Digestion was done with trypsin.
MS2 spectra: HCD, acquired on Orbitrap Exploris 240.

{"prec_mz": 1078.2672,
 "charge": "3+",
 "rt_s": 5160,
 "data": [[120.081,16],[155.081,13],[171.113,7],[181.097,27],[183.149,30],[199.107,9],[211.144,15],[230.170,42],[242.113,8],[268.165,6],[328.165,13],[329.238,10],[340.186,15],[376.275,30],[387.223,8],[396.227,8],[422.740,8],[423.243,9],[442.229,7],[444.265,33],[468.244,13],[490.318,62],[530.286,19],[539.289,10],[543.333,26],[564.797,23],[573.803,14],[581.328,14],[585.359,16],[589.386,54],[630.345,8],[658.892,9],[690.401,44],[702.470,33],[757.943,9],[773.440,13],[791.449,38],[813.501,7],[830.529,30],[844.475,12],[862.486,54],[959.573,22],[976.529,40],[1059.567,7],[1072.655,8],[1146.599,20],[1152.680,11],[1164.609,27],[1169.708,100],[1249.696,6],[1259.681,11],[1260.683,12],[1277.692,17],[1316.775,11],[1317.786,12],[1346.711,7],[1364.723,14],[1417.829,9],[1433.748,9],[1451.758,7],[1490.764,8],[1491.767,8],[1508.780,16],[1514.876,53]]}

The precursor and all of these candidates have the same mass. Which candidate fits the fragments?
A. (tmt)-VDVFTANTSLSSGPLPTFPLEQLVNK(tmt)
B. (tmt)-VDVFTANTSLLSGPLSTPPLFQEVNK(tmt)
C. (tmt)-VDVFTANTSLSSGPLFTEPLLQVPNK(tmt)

Answer: A

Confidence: 0.99
Peak identities: {"120.08": "Imm-F", "155.08": "int(GP)", "171.11": "int(PT-CO)", "181.10": "int(PT-H2O)", "183.15": "int(PL-CO)", "199.11": "int(PT)", "211.14": "int(PL)", "230.17": "tag ion", "242.11": "int(SGP)", "268.17": "int(GPL)", "329.24": "b1", "340.19": "int(PLE)", "376.28": "y1", "444.27": "b2", "468.24": "int(PLEQ)", "490.32": "y2", "543.33": "b3", "581.33": "int(PLEQL)", "585.36": "y8++", "589.39": "y3", "658.89": "y9++", "690.40": "b4", "702.47": "y4", "757.94": "y11++", "773.44": "b5-H2O", "791.45": "b5", "813.50": "y5-NH3", "830.53": "y5", "844.48": "b6-H2O", "862.49": "b6", "959.57": "y6", "976.53": "b7", "1059.57": "b8-H2O", "1072.66": "y7", "1146.60": "b9-H2O", "1152.68": "y8-NH3", "1164.61": "b9", "1169.71": "y8", "1249.70": "a10", "1259.68": "b10-H2O", "1260.68": "b10-H2O isotope", "1277.69": "b10", "1316.78": "y9", "1317.79": "y9 isotope", "1346.71": "b11-H2O", "1364.72": "b11", "1417.83": "y10", "1433.75": "b12-H2O", "1451.76": "b12", "1490.76": "b13-H2O", "1491.77": "b13-H2O isotope", "1508.78": "b13", "1514.88": "y11"}